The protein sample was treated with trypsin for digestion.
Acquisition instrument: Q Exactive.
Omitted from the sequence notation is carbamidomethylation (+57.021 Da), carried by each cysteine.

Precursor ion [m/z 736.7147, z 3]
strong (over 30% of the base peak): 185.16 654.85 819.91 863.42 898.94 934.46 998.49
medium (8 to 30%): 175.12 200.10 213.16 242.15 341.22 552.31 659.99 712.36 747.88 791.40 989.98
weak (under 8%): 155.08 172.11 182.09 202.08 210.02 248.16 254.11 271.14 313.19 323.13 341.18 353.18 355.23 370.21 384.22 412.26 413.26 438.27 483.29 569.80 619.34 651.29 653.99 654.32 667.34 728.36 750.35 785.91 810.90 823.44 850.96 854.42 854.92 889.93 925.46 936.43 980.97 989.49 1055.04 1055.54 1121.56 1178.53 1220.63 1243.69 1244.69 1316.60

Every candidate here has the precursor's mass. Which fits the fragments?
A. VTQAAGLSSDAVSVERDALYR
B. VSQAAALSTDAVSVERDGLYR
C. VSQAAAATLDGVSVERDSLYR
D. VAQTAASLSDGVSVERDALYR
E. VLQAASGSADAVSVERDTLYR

Best fit: E

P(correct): 99%
Ions assigned: 175.12 -> y1 +R; 552.31 -> y4 +TLY; 667.34 -> y5 +D; 823.44 -> y6 +R; 569.80 -> y9++ +SVE; 619.34 -> y10++ +V; 654.85 -> y11++ +A; 712.36 -> y12++ +D; 747.88 -> y13++ +A; 791.40 -> y14++ +S; 819.91 -> y15++ +G; 863.42 -> y16++ +S; 898.94 -> y17++ +A; 934.46 -> y18++ +A; 998.49 -> y19++ +Q; 1055.04 -> y20++ +L; 213.16 -> b2 +VL; 341.22 -> b3 +Q; 483.29 -> b5 +AA; 1121.56 -> y9-NH3; 1220.63 -> y10-NH3; 810.90 -> y15-H2O++; 854.42 -> y16-H2O++; 854.92 -> y16-NH3++; 889.93 -> y17-H2O++; 925.46 -> y18-H2O++; 989.49 -> y19-H2O++; 989.98 -> y19-NH3++; 185.16 -> a2; 172.11 -> internal-QA-CO; 200.10 -> internal-QA; 242.15 -> internal-LQ; 271.14 -> internal-QAA; 313.19 -> internal-LQA; 384.22 -> internal-LQAA; 1055.54 -> y20++ 13C